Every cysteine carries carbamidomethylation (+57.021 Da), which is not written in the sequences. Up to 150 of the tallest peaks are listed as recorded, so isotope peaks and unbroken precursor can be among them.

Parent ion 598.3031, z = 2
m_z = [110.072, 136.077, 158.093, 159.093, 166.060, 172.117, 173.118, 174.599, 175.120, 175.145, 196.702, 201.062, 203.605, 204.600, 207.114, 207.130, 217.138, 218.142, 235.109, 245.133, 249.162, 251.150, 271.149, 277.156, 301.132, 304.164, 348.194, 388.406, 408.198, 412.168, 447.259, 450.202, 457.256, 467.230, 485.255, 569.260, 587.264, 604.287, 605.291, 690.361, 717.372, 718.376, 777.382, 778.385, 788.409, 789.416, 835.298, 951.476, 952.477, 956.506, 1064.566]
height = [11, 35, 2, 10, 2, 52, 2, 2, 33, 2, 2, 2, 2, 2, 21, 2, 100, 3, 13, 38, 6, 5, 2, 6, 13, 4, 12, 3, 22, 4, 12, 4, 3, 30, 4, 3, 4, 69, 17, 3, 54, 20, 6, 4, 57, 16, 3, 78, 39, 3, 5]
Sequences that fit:
  MLYALHYER, probability 0.99
Chemical formula: C55H82N14O14S
Theoretical neutral mass: 1194.5856 Da
Precursor error: +5.1 ppm
Explained intensity: 85%
Fragment ions:
217.138  a2
951.476  y7
604.287  y4
788.409  y6
717.372  y5
952.477  y7 13C
245.133  b2
136.077  imm. Y
175.120  y1
467.230  y3
408.198  b3
207.114  internal YA-CO
718.376  y5 13C
605.291  y4 13C
789.416  y6 13C
235.109  internal YA
301.132  internal HY
348.194  internal LYA
110.072  imm. H
249.162  internal LY-CO
277.156  internal LY
251.150  internal LH
1064.566  y8
485.255  internal YALH
450.202  y3-NH3
587.264  y4-NH3
304.164  y2
218.142  a2 13C
158.093  y1-NH3

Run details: Organism(s): Homo sapiens. Dissociation method: HCD.